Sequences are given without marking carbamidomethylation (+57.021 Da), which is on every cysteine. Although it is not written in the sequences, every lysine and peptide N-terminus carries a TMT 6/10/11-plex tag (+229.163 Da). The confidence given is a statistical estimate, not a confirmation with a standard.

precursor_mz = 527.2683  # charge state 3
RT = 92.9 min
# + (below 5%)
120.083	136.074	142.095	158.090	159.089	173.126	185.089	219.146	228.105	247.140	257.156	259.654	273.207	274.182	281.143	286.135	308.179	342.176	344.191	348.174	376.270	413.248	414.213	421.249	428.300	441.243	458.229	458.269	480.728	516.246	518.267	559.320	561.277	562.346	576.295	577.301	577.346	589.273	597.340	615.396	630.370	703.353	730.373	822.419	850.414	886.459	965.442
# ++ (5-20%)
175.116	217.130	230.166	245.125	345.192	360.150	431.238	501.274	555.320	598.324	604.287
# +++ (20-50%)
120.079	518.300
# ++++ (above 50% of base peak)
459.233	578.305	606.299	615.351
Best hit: DNFPFDPPFVR
Estimated confidence: 99%
Formula: C73[13C]4H107N16[15N]O19
Theoretical neutral mass: 1578.8034 Da
Intensity explained: 86%
Bonds covered: 10 of 10
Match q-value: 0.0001
Precursor neutral mass: 1578.783 Da
Fragment assignments: 120.079 (immonium F), 158.090 (y1-NH3), 175.116 (y1), 217.130 (internal-FP-CO), 219.146 (internal-FV-CO), 230.166 (cleaved tag), 245.125 (internal-FP), 247.140 (internal-FV), 257.156 (y2-NH3), 259.654 (y4²⁺), 274.182 (y2), 308.179 (y5²⁺), 342.176 (internal-PPF), 344.191 (internal-PFV), 345.192 (b1), 360.150 (internal-PFD), 421.249 (y3), 431.238 (a2), 441.243 (internal-PPFV), 459.233 (b2), 501.274 (y4-NH3), 518.300 (y4), 578.305 (a3), 589.273 (b3-NH3), 598.324 (y5-NH3), 606.299 (b3), 615.351 (y5), 703.353 (b4), 730.373 (y6), 822.419 (a5), 850.414 (b5), 965.442 (b6)

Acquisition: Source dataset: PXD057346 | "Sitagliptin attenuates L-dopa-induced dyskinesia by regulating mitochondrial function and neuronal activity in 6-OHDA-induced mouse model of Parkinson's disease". Organism of origin: Mus musculus. Recorded for this sample: run type: fraction series; material: striatum; mixed conditions: vehicle + L-dopa and sitagliptin + L-dopa; fraction: fraction 01. Digestion protease: trypsin. MS2 spectra: HCD, acquired on Orbitrap Exploris 240.